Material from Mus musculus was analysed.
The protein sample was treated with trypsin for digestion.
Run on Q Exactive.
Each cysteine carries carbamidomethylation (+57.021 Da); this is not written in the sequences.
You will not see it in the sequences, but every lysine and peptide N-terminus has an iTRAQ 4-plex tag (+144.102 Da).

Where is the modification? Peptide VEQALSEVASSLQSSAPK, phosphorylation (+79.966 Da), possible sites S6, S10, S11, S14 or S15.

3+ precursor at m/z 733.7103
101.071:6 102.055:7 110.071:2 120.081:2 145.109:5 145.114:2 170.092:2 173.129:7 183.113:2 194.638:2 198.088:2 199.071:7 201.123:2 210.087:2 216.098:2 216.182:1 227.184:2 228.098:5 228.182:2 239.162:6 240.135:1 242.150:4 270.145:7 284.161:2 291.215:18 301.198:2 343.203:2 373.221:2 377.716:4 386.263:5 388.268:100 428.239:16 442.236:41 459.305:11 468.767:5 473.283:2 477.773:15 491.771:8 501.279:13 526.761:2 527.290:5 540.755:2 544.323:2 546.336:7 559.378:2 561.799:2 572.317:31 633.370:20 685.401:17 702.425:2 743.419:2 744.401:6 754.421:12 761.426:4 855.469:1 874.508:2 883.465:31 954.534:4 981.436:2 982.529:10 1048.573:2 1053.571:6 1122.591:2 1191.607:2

S6 bears the modification, and the peptide is VEQALS(+79.97)EVASSLQSSAPK. The ion evidence from b7 at 981.436 and y9 at 1048.573 matches a modified S6 and not a modification on S10. It is S6, and not S11, that fits b7 at 981.436 and y9 at 1048.573. Fits S6, not S14: y5 at 633.370, y6 at 761.426 and b7 at 981.436.

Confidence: almost certain
Annotation: y2 at 388.268, b7-H3PO4 at 883.465, b4 at 572.317, y5 at 633.370, y1 at 291.215, b5 at 685.401, b3 at 501.279, b6-H3PO4 at 754.421, y3 at 459.305, b8-H3PO4 at 982.529, y4 at 546.336, imm E at 102.055, int(SL-CO) at 173.129, imm Q at 101.071, b9-H3PO4 at 1053.571, y6-NH3 at 744.401, whole tag at 145.109, y6 at 761.426, int(LQ) at 242.150, int(QS-H2O) at 198.088, b2 at 373.221, b7 at 981.436, int(SL) at 201.123, a4 at 544.323, y6-H2O at 743.419, int(QS) at 216.098, int(SL-H2O) at 183.113, a3 at 473.283, y2++ at 194.638, y9 at 1048.573, y7 at 874.508, a1 at 216.182